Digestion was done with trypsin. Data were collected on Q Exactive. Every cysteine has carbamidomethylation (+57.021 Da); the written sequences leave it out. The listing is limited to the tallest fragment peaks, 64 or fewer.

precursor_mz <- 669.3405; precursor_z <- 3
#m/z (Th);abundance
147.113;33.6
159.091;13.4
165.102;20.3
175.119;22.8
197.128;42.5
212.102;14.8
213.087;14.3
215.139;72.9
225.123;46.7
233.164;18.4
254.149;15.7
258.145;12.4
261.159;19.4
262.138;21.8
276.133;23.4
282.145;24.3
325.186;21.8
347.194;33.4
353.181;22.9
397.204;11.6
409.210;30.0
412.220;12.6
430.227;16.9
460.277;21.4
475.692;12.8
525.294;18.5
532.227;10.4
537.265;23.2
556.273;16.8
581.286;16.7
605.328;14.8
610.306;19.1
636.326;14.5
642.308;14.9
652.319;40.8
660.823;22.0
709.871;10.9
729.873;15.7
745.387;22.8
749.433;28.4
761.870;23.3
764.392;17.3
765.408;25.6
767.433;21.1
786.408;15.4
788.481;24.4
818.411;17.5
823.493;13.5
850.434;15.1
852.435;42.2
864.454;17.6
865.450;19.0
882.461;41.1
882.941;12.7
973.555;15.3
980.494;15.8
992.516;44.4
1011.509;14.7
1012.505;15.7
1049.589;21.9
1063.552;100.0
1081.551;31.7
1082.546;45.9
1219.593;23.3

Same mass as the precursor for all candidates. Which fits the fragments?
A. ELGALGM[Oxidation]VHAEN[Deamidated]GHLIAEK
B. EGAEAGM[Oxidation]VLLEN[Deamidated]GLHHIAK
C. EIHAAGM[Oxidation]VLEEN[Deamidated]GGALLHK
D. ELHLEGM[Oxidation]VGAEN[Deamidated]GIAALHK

Best fit: A

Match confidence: confident
Fragment matches:
- 147.113: y1
- 215.139: a2
- 225.123: b2-H2O
- 258.145: y2-H2O
- 282.145: b3-H2O
- 347.194: y3
- 353.181: b4-H2O
- 460.277: y4
- 610.306: y11++
- 729.873: y14-CH4SO++
- 749.433: y7-H2O
- 761.870: y14++
- 767.433: y7
- 786.408: y15-CH4SO++
- 818.411: y15++
- 864.454: y8-H2O
- 865.450: y8-NH3
- 882.461: y8
- 1011.509: y9
- 1012.505: y9 M+1
- 1082.546: y10
- 1219.593: y11